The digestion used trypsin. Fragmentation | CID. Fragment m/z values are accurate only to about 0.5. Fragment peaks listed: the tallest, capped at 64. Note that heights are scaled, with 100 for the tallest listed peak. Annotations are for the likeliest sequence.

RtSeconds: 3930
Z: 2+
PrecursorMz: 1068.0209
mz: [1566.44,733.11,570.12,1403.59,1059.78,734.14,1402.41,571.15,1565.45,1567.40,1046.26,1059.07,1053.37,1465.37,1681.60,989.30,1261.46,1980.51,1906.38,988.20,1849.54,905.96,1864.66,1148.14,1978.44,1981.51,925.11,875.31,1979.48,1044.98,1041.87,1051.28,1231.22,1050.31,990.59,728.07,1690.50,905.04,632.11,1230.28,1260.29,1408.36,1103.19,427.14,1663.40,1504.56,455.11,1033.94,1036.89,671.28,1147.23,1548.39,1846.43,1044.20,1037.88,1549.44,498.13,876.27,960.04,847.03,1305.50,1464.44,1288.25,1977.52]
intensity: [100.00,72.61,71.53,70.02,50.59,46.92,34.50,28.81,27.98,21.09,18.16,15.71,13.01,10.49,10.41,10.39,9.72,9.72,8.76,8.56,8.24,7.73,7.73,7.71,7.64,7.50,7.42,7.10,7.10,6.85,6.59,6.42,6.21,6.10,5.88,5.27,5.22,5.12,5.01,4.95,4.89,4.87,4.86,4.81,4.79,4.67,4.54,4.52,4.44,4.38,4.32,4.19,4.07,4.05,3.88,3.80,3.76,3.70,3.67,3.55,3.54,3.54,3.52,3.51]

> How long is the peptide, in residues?
It contains 18 residues.

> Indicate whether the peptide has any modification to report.
Yes: a TMT 6/10/11-plex tag on the N-terminus.

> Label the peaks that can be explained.
y5 = 632.11, y6 = 733.11, y8 = 905.04, y10 = 1147.23, y11 = 1260.29, y13 = 1464.44, y14 = 1565.45, b3 = 455.11, b4 = 570.12, b6 = 728.07, b7 = 875.31, b8 = 988.20, b10 = 1230.28, b12 = 1402.41, y14-NH3 = 1548.39, a3 = 427.14, prec-H2O^2 = 1059.07, prec-NH3^2 = 1059.78, b4 M+1 = 571.15, y14-NH3 M+1 = 1549.44

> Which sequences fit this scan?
{"(tmt)-GPADTGFLNQGDTWSSPR": "99%"}

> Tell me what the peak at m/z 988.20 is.
Ion: b8. m/z: 988.20. Corresponds to the first 8 residues (GPADTGFL), charge 1+.

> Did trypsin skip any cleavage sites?
There are none.

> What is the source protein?
PH and SEC7 domain-containing protein 1 (Psd, Q5DTT2), residues 209 to 226.